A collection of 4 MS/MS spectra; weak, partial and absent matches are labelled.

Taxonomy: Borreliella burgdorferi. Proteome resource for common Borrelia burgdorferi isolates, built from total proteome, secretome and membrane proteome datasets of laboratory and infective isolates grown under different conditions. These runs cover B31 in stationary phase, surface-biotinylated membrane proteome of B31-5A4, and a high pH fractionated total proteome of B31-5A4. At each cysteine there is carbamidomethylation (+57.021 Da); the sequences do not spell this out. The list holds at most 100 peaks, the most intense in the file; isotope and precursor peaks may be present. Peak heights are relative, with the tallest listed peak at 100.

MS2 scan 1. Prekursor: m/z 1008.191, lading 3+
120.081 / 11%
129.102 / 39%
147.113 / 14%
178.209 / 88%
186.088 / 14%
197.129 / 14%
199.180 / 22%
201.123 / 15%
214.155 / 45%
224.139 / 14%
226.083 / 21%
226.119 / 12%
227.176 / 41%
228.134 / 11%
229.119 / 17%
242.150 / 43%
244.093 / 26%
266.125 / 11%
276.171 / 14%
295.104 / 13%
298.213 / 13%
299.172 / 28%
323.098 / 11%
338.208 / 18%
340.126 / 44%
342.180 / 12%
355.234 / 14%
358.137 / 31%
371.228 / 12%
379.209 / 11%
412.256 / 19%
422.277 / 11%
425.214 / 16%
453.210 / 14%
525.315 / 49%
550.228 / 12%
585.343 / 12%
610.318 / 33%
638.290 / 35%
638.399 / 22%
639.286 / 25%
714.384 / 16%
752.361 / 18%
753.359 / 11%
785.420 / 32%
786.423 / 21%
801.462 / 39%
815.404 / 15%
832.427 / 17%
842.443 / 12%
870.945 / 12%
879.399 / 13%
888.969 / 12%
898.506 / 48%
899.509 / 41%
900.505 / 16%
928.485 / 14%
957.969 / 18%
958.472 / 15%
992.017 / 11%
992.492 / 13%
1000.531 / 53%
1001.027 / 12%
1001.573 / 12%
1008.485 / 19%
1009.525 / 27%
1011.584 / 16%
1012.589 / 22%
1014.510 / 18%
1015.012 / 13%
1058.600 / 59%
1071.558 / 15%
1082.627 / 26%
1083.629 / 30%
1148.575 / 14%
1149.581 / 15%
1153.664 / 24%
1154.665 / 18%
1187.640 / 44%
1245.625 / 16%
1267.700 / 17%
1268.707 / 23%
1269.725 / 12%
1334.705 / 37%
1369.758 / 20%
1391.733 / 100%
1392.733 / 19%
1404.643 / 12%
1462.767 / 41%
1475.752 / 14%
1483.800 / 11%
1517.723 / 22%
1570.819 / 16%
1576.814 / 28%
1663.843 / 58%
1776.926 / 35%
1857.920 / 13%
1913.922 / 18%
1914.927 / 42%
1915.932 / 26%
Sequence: ENNLNAIIIIGGDDSN[Deamidated]TNAAILAEYFKK
Chance of being right: 0.45
Runners-up: ENNLNAIIIIGGDDSNTN[Deamidated]AAILAEYFKK, probability 0.45
The peaks do not settle the modification site.
Assigned peaks (top candidate): {"147.113": "y(1)", "422.277": "y(3)", "585.343": "y(4)", "714.384": "y(5)", "785.420": "y(6)", "898.506": "y(7)", "1011.584": "y(8)", "1082.627": "y(9)", "1153.664": "y(10)", "1267.700": "y(11)", "1483.800": "y(13)", "1570.819": "y(14)", "1857.920": "y(17)", "1914.927": "y(18)", "957.969": "y(18)^2", "1014.510": "y(19)^2", "244.093": "b(2)", "358.137": "b(3)", "129.102": "y(1)-H2O", "226.083": "b(2)-H2O", "340.126": "b(3)-H2O", "453.210": "b(4)-H2O", "638.290": "b(6)-H2O", "752.361": "b(7)-NH3", "228.134": "internal IGG", "298.213": "internal AII", "299.172": "internal LNA", "342.180": "internal NNL", "412.256": "internal LNAI", "120.081": "F immonium", "639.286": "b(6)-H2O isotope", "753.359": "b(7)-NH3 isotope", "786.423": "y(6) isotope", "899.509": "y(7) isotope", "900.505": "y(7) 2nd isotope", "958.472": "y(18)^2 isotope", "1015.012": "y(19)^2 isotope", "1083.629": "y(9) isotope", "1154.665": "y(10) isotope", "1268.707": "y(11) isotope", "1269.725": "y(11) 2nd isotope", "1915.932": "y(18) isotope"}

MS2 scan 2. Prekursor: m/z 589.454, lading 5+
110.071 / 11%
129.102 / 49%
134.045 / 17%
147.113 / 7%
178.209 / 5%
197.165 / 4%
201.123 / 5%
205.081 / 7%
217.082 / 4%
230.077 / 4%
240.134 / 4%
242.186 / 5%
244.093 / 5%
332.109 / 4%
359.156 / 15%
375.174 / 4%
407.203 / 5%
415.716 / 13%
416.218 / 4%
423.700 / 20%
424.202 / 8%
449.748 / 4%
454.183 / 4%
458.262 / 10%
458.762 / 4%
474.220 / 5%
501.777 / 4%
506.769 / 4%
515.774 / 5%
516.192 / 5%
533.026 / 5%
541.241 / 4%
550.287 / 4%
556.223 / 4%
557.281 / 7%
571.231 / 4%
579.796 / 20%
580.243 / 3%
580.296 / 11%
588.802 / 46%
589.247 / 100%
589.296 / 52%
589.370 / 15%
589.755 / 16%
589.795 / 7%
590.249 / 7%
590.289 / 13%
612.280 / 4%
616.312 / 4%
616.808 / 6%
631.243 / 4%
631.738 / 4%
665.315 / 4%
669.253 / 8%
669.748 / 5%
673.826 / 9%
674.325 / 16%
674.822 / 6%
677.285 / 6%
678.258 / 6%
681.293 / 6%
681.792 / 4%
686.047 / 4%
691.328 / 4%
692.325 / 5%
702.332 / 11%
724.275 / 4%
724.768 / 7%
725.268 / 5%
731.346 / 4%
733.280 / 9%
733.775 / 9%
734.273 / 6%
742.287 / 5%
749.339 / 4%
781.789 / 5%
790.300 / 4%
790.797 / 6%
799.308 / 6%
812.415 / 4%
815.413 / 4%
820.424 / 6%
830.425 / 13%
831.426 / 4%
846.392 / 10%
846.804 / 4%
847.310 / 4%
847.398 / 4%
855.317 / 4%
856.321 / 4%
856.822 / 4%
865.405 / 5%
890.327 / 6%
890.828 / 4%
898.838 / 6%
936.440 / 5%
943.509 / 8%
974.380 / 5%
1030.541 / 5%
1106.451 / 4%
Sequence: KLTEKDDISSNDNQEDHHEHHNN[Deamidated]AD
Chance of being right: 0.55
Runners-up: KLTEKDDISSNDNQEDHHEHHN[Deamidated]NAD, probability 0.40
The peaks do not settle the modification site.
Assigned peaks (top candidate): {"134.045": "y(1)", "205.081": "y(2)", "974.380": "y(8)", "556.223": "y(9)^2", "678.258": "y(11)^2", "742.287": "y(12)^2", "799.308": "y(13)^2", "242.186": "b(2)", "830.425": "b(7)", "415.716": "b(7)^2", "943.509": "b(8)", "1030.541": "b(9)", "515.774": "b(9)^2", "616.312": "b(11)^2", "673.826": "b(12)^2", "669.253": "y(11)-H2O^2", "733.280": "y(12)-H2O^2", "790.300": "y(13)-H2O^2", "790.797": "y(13)-NH3^2", "812.415": "b(7)-H2O", "407.203": "b(7)-NH3^2", "506.769": "b(9)-H2O^2", "550.287": "b(10)-H2O^2", "665.315": "b(12)-NH3^2", "359.156": "internal KDD", "474.220": "internal TEKD", "110.071": "H immonium", "416.218": "b(7)^2 isotope", "669.748": "y(11)-H2O^2 isotope", "733.775": "y(12)-H2O^2 isotope", "734.273": "y(12)-H2O^2 2nd isotope", "831.426": "b(7) isotope"}

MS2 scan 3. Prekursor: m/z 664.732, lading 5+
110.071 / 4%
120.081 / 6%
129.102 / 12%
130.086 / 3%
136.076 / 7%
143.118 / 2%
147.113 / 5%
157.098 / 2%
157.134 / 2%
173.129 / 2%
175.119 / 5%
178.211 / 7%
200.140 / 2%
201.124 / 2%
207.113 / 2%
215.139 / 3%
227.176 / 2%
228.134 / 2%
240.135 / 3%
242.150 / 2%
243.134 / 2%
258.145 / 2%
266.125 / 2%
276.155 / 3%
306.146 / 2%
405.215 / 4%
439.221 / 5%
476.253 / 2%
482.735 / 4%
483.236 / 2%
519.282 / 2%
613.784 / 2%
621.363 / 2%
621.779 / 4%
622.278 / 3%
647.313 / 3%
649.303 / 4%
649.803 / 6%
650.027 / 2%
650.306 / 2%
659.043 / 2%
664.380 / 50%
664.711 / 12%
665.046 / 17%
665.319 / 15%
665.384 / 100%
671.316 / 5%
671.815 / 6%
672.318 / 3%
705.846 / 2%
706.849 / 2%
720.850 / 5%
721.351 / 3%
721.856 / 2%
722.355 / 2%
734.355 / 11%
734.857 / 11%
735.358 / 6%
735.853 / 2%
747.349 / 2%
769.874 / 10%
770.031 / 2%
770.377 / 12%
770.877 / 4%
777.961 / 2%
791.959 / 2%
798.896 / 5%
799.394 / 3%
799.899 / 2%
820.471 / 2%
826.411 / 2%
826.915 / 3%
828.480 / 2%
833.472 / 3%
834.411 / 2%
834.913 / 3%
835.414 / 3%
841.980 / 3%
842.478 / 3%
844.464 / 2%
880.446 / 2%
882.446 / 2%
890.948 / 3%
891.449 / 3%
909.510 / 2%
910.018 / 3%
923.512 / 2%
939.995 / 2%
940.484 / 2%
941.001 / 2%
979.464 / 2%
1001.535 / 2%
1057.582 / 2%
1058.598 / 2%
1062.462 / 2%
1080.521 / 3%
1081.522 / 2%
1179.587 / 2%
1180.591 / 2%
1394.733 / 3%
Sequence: unknown

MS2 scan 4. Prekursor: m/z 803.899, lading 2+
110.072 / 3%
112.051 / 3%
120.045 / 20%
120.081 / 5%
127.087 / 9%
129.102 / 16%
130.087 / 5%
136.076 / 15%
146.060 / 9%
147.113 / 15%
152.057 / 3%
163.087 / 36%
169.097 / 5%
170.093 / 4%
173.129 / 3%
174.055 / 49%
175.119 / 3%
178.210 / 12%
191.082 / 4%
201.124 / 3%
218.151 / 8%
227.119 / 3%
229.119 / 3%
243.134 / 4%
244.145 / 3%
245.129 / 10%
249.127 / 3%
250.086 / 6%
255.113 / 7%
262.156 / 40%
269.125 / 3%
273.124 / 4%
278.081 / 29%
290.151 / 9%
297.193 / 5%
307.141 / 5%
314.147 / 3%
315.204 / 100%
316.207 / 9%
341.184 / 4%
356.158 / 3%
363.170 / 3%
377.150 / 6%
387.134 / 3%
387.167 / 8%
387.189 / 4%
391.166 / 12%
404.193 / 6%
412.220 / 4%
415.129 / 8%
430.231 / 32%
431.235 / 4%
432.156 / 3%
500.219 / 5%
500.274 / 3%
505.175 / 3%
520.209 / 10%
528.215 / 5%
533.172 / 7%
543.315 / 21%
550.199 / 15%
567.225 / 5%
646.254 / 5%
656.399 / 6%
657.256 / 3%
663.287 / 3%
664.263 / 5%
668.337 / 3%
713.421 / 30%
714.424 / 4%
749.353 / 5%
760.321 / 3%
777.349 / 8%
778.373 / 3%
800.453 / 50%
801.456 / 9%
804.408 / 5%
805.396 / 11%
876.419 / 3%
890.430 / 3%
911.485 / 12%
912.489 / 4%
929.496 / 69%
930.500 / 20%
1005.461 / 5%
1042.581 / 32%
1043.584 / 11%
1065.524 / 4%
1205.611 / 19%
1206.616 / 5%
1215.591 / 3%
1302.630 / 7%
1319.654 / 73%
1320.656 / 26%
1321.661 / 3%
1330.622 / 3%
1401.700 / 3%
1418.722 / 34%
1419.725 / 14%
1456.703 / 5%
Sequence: no reliable match